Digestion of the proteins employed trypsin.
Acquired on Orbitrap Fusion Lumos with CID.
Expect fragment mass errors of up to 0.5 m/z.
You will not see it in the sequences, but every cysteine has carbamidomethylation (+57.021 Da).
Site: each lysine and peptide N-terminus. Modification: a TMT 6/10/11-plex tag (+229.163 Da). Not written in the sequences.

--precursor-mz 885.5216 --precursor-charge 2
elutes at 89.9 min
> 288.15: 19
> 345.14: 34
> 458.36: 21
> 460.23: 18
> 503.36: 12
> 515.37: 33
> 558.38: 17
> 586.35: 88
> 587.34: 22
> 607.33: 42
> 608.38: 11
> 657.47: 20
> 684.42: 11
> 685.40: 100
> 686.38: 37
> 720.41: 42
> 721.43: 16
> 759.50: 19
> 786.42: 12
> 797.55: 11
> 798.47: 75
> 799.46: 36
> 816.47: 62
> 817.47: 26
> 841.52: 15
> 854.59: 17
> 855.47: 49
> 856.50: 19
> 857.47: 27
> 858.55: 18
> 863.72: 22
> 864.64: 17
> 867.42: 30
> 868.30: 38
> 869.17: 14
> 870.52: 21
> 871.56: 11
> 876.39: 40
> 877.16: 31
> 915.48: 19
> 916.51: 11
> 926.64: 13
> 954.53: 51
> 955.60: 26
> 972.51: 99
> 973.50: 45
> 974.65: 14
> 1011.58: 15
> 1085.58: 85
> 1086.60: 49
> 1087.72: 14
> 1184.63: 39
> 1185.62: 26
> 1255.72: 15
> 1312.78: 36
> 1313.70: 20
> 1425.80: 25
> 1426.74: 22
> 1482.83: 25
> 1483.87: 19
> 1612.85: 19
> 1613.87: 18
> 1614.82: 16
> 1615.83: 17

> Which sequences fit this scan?
DLGAVLGVGGTLAELR (prob. 0.99)

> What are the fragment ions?
288.15,y2
759.50,y7
816.47,y8
915.48,y9
972.51,y10
1085.58,y11
1184.63,y12
1255.72,y13
1312.78,y14
1425.80,y15
345.14,b1
515.37,b3
586.35,b4
685.40,b5
798.47,b6
855.47,b7
954.53,b8
1011.58,b9
1482.83,b14
684.42,y6-H2O
558.38,a4
458.36,b2 or y9++
876.39,precursor-H2O++
587.34,b4 isotope
686.38,b5 isotope
799.46,b6 isotope
817.47,y8 isotope
856.50,b7 isotope
916.51,y9 isotope
955.60,b8 isotope
973.50,y10 isotope
1086.60,y11 isotope
1185.62,y12 isotope
1313.70,y14 isotope
1426.74,y15 isotope
1483.87,b14 isotope